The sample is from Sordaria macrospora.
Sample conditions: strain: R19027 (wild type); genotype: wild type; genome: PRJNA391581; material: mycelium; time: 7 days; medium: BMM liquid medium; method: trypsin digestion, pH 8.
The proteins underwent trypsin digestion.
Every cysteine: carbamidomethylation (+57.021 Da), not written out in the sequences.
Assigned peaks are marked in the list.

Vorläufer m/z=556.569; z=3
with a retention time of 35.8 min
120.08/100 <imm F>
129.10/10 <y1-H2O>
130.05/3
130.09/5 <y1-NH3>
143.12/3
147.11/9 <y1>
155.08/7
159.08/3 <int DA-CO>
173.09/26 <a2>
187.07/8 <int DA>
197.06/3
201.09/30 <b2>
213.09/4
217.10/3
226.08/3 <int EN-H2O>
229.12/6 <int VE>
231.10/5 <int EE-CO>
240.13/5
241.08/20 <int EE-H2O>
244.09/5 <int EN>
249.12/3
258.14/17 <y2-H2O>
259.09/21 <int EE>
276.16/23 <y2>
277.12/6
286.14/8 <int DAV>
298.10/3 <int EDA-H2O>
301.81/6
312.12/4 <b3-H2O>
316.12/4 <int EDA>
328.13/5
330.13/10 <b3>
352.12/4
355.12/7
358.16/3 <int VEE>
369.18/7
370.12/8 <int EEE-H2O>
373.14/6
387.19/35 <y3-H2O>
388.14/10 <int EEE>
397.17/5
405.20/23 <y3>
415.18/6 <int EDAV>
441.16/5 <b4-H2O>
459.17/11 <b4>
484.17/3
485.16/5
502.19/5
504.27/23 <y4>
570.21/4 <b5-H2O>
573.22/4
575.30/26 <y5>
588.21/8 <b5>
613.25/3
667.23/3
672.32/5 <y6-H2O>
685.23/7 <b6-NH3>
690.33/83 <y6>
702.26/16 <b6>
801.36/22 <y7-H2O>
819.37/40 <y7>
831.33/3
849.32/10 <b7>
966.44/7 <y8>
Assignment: AEEEENFEDAVEEK - 99%
PTMs: none
Elemental formula: C69H102N16O32
Intensity explained: 87%
Bonds covered: 12 of 13
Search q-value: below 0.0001
Protein: Calpain catalytic domain-containing protein (SMACR_04079, A0A8S8ZMG9)
Protein positions: 717-730